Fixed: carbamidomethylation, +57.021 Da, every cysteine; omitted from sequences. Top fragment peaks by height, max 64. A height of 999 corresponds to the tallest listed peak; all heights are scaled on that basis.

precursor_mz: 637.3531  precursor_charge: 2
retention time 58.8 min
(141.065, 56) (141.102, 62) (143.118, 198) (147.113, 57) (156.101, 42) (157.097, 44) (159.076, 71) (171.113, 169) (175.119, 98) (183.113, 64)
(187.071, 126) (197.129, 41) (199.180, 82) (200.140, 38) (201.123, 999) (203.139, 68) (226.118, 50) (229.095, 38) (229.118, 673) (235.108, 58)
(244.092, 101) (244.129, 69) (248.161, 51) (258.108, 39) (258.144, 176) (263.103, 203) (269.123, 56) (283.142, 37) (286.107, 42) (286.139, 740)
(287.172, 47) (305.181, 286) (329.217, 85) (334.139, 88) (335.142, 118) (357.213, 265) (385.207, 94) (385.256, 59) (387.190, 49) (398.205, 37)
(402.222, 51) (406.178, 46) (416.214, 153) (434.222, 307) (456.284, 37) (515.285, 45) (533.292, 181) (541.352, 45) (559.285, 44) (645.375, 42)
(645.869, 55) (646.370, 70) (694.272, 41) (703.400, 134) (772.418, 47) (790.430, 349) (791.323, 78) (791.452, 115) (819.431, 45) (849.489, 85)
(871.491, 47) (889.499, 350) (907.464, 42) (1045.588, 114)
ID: DLGVVSGLVEGTK
Estimated confidence: confident, 99%
Share of listed intensity explained: 73% | Bond coverage: 11 of 12 | Protein match: Maintenance of telomere capping protein 1 (MMYC01_205457, A0A175VZN9) | Precursor neutral mass: 1272.692 Da | Residues whose order the peaks leave open: D1-L2
Matched peaks:
(141.065, 56)(int(GT-H2O)) (141.102, 62)(unassigned) (143.118, 198)(int(LG-CO)) (147.113, 57)(y1) (156.101, 42)(unassigned) (157.097, 44)(int(GV)) (159.076, 71)(int(GT)) (171.113, 169)(int(LG)) (175.119, 98)(unassigned) (183.113, 64)(unassigned)
(187.071, 126)(int(EG)) (197.129, 41)(unassigned) (199.180, 82)(unassigned) (200.140, 38)(unassigned) (201.123, 999)(a2) (203.139, 68)(unassigned) (226.118, 50)(int(VSG-H2O)) (229.095, 38)(unassigned) (229.118, 673)(b2) (235.108, 58)(unassigned)
(244.092, 101)(unassigned) (244.129, 69)(int(VSG)) (248.161, 51)(y2) (258.108, 39)(unassigned) (258.144, 176)(a3) (263.103, 203)(unassigned) (269.123, 56)(unassigned) (283.142, 37)(unassigned) (286.107, 42)(unassigned) (286.139, 740)(b3)
(287.172, 47)(y3-H2O) (305.181, 286)(y3) (329.217, 85)(unassigned) (334.139, 88)(unassigned) (335.142, 118)(unassigned) (357.213, 265)(a4) (385.207, 94)(b4) (385.256, 59)(unassigned) (387.190, 49)(int(VEGT)) (398.205, 37)(unassigned)
(402.222, 51)(unassigned) (406.178, 46)(unassigned) (416.214, 153)(y4-H2O) (434.222, 307)(y4) (456.284, 37)(unassigned) (515.285, 45)(y5-H2O) (533.292, 181)(y5) (541.352, 45)(unassigned) (559.285, 44)(unassigned) (645.375, 42)(unassigned)
(645.869, 55)(unassigned) (646.370, 70)(y6) (694.272, 41)(unassigned) (703.400, 134)(y7) (772.418, 47)(y8-H2O) (790.430, 349)(y8) (791.323, 78)(unassigned) (791.452, 115)(unassigned) (819.431, 45)(unassigned) (849.489, 85)(unassigned)
(871.491, 47)(y9-H2O) (889.499, 350)(y9) (907.464, 42)(unassigned) (1045.588, 114)(y11)

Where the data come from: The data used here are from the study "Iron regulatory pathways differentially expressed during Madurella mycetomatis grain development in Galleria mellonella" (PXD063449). Taxonomy: Madurella mycetomatis. Sample details: strain: MM55; material: mycelia; treatment: iron limitation; time: 7 days; medium: iron-deplete yeast nitrogen base with glucose and glutamine, pH 6.5; extract: SDS lysate, FASP tryptic digest. The peptides result from digestion with trypsin. Mass spectrometer: Q Exactive. Fragmentation method: HCD.